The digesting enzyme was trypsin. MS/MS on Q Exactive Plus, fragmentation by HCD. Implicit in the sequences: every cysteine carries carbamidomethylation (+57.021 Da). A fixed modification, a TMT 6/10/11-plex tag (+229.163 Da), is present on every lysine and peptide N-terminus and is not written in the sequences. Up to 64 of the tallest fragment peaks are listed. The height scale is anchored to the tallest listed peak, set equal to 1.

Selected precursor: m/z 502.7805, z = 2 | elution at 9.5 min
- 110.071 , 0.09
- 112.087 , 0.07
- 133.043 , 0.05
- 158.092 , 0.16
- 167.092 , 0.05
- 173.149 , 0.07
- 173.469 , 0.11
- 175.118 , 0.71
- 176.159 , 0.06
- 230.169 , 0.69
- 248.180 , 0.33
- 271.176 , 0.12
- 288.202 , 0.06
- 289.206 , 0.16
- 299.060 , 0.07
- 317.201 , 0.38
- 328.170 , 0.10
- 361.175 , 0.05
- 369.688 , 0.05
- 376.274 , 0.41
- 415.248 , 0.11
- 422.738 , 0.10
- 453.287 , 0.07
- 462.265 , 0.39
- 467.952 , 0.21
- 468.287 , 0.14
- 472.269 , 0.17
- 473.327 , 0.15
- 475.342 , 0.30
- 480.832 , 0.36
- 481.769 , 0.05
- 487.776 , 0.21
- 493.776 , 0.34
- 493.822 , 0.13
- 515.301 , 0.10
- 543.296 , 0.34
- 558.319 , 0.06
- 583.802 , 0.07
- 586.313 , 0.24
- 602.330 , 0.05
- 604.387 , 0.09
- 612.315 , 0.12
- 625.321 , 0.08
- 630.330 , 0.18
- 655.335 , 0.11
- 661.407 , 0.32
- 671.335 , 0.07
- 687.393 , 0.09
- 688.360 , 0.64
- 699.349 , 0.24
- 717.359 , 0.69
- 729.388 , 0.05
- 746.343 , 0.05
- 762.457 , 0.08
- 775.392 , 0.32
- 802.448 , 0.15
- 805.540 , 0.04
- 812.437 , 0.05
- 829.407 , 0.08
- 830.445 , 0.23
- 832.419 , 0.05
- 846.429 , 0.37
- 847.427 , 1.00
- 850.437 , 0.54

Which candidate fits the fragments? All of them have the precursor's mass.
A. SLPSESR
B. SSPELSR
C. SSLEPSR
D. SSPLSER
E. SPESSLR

SPESSLR, option E. For the b and y ions, the match counts are 4 for A, 5 for B, 4 for C, 4 for D and 9 for E.

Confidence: fairly confident, 95%
Annotation:
y1 +R 175.118
y2 +L 288.202
y4 +SS 462.265
y6 +PE 688.360
b1 +S 317.201
b3 +PE 543.296
b4 +S 630.330
b5 +S 717.359
b6 +L 830.445
y1-NH3 158.092
y2-NH3 271.176
y6-NH3 671.335
b4-H2O 612.315
b5-H2O 699.349
b6-H2O 812.437
a1 289.206
a3 515.301
a4 602.330
a6 802.448
precursor-H2O 2+ 493.776
imm R-NH3 112.087
whole tag 230.169